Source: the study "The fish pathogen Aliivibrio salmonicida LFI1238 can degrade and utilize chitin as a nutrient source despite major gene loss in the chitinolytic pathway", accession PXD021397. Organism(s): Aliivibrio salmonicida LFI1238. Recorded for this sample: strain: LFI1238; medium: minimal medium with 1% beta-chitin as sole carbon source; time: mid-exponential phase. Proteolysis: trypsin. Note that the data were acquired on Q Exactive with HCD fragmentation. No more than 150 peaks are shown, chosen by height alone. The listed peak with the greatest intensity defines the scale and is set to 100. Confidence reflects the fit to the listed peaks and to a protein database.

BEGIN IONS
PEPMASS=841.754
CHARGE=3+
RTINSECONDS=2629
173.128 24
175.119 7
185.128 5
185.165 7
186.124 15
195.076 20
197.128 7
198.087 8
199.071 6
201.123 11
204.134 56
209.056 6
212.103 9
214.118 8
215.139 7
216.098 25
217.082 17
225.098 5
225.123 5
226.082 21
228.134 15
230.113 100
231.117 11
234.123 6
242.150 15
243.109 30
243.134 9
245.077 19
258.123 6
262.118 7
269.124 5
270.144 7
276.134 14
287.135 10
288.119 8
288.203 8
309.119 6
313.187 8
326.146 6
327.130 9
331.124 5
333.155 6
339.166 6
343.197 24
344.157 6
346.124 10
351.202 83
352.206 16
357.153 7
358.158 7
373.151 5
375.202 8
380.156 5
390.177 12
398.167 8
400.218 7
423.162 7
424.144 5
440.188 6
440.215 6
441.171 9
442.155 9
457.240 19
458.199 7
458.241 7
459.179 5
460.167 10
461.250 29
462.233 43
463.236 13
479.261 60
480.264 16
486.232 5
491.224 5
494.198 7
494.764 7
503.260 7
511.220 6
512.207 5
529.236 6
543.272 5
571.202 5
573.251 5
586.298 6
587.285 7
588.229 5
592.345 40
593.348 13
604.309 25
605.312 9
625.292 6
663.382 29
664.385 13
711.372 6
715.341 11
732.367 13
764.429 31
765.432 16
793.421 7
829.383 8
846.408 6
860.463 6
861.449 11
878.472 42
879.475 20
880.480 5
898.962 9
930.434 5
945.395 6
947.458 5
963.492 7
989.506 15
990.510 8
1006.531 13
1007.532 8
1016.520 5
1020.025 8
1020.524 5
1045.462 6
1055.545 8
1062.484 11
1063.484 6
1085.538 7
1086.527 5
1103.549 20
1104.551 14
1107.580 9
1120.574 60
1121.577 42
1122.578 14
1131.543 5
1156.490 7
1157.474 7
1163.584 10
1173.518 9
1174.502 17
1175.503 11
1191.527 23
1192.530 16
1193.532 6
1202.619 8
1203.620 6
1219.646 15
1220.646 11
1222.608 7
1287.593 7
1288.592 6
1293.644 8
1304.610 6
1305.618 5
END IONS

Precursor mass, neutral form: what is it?
The expression (m/z − 1.00728) × 3 evaluates to 2522.240 Da.

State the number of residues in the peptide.
It contains 22 residues.

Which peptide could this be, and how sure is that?
TQLNFQNTDELVNQNTAIQFGK [99%]

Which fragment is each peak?
204.134 (y(2)); 351.202 (y(3)); 479.261 (y(4)); 592.345 (y(5)); 663.382 (y(6)); 764.429 (y(7)); 878.472 (y(8)); 1006.531 (y(9)); 1120.574 (y(10)); 1219.646 (y(11)); 230.113 (b(2)); 343.197 (b(3)); 457.240 (b(4)); 604.309 (b(5)); 732.367 (b(6)); 846.408 (b(7)); 947.458 (b(8)); 1062.484 (b(9)); 1191.527 (b(10)); 1304.610 (b(11)); 186.124 (y(2)-18); 461.250 (y(4)-18); 462.233 (y(4)-17); 860.463 (y(8)-18); 861.449 (y(8)-17); 989.506 (y(9)-17); 494.764 (y(9)-18^2); 1103.549 (y(10)-17); 1202.619 (y(11)-17); 212.103 (b(2)-18); 440.215 (b(4)-17); 586.298 (b(5)-18); 587.285 (b(5)-17); 715.341 (b(6)-17); 829.383 (b(7)-17); 930.434 (b(8)-17); 1045.462 (b(9)-17); 1173.518 (b(10)-18); 1174.502 (b(10)-17); 1287.593 (b(11)-17); 185.128 (int(AI)); 198.087 (int(NT-18)); 199.071 (int(TD-18)); 214.118 (int(VN)); 215.139 (int(EL-28)); 216.098 (int(NT)); 217.082 (int(TD)); 225.123 (int(EL-18)); 228.134 (int(LN)); 234.123 (int(NF-28)); 242.150 (int(QL)); 243.109 (int(QN)); 243.134 (int(EL)); 245.077 (int(DE)); 262.118 (int(NF)); 269.124 (int(NTA-18)); 276.134 (int(FQ)); 287.135 (int(NTA)); 313.187 (int(AIQ)); 326.146 (int(QNT-18)); 331.124 (int(NTD)); 333.155 (int(QFG)); 344.157 (int(QNT)); 346.124 (int(TDE)); 357.153 (int(NQN)); 358.158 (int(DEL)); 375.202 (int(LNF)); 390.177 (int(NFQ)); 400.218 (int(NTAI)); 458.199 (int(NQNT)); 460.167 (int(NTDE)); 491.224 (int(FQNT)); 503.260 (int(QLNF)); 231.117 (b(2) M+1); 352.206 (y(3) M+1); 458.241 (b(4) M+1); 463.236 (y(4)-17 M+1); 480.264 (y(4) M+1); 593.348 (y(5) M+1); 605.312 (b(5) M+1); 664.385 (y(6) M+1); 765.432 (y(7) M+1); 879.475 (y(8) M+1); 880.480 (y(8) M+2); 990.510 (y(9)-17 M+1); 1007.532 (y(9) M+1); 1063.484 (b(9) M+1); 1104.551 (y(10)-17 M+1); 1121.577 (y(10) M+1); 1122.578 (y(10) M+2); 1175.503 (b(10)-17 M+1); 1192.530 (b(10) M+1); 1193.532 (b(10) M+2); 1203.620 (y(11)-17 M+1); 1220.646 (y(11) M+1); 1288.592 (b(11)-17 M+1); 1305.618 (b(11) M+1)